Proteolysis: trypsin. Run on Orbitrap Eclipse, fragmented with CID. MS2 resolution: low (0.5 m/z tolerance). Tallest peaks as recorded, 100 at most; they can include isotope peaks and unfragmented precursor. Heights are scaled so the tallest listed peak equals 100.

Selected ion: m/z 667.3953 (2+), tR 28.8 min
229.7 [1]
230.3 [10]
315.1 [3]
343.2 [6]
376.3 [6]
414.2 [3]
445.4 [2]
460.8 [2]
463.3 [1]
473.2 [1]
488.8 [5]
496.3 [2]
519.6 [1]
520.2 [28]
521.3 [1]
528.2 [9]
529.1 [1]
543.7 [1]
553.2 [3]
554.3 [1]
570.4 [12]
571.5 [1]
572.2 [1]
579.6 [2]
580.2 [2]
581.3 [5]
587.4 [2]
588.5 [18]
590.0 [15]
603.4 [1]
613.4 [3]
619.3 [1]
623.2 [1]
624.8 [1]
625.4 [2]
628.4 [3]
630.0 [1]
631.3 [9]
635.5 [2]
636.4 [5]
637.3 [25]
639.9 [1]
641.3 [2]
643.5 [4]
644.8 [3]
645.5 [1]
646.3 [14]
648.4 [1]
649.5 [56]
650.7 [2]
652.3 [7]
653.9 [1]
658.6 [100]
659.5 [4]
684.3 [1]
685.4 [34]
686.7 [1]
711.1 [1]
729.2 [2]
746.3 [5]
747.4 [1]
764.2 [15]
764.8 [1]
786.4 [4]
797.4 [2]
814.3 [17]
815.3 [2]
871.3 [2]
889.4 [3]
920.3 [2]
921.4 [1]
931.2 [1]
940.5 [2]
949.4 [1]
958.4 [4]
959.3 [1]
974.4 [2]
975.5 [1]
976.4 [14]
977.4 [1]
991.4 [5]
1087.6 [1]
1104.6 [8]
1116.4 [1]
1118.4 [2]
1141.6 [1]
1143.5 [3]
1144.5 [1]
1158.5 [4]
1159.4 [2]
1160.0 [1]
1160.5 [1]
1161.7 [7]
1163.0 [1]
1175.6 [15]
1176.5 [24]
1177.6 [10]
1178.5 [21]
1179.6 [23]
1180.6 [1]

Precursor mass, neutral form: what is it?
(m/z − 1.00728) × 2 = 1332.776 Da.

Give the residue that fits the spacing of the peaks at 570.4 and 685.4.
Delta = 115.0; match: aspartate (D) (residue mass 115.0).

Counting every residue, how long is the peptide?
Residue count: 8.

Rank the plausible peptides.
(+229.16)-IARDEGSK(+229.16), probability 0.99

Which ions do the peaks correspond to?
ion	m/z
a1+	315.1
b1+	343.2
y1+	376.3
b2+	414.2
y6++	460.8
y7++	496.3
y3+	520.2
y3+ 13C	521.3
b3+	570.4
b3+ 13C	571.5
y4-H2O+	631.3
y4+	649.5
p-H2O++	658.6
b4+	685.4
y5-H2O+	746.3
y5+	764.2
a5+	786.4
b5+	814.3
b5+ 13C	815.3
b7+	958.4
b7+ 13C	959.3
y7-NH3+	974.4
y7-NH3+ 13C	975.5
y7+	991.4

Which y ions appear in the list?
y1, y3, y4, y5, y6 and y7.

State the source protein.
ADP/ATP translocase 2 (Slc25a5, P51881), residues 261 to 268.

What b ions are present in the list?
b1, b2, b3, b4, b5 and b7.